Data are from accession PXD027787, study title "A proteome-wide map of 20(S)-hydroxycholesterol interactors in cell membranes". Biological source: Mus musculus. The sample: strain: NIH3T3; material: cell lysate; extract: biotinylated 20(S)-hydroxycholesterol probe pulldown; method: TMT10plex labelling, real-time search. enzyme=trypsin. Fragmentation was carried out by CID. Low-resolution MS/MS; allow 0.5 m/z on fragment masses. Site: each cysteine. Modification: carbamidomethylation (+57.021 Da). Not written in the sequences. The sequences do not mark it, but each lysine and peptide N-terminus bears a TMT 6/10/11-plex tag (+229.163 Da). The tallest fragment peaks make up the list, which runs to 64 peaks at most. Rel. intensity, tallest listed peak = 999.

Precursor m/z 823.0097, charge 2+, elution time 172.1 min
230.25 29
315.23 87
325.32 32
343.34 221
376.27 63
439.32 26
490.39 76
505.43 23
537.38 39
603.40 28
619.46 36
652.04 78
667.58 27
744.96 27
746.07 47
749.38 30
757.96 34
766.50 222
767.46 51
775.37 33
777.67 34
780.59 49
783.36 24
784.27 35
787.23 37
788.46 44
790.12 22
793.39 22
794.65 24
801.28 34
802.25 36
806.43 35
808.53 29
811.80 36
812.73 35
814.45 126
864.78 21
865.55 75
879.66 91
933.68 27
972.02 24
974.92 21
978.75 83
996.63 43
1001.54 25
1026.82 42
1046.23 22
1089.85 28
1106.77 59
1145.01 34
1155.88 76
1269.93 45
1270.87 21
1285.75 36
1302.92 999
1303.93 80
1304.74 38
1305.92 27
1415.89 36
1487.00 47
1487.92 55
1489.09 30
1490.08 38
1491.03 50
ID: IPVQLVFENK (almost certain, 99%)
PTMs: only the fixed ones
Calculated mass: 1644.0016 Da
Backbone bonds with an ion: 9 of 9
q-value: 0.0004
From protein: CD109 antigen (Cd109, Q8R422)
Position in protein: 551-560
Neutral mass: 1644.005 Da
Order not shown by the fragments: none
Peak identities: {"a1": 315.23, "b1": 343.34, "y1": 376.27, "y2": 490.39, "y8(2+)": 603.40, "y3": 619.46, "y9(2+)": 652.04, "b4": 667.58, "y4": 766.50, "y4 13C": 767.46, "b5": 780.59, "y5": 865.55, "b6": 879.66, "y6": 978.75, "b7": 1026.82, "y7": 1106.77, "b8": 1155.88, "b9": 1269.93, "b9 13C": 1270.87, "y9-NH3": 1285.75, "y9": 1302.92, "y9 13C": 1303.93}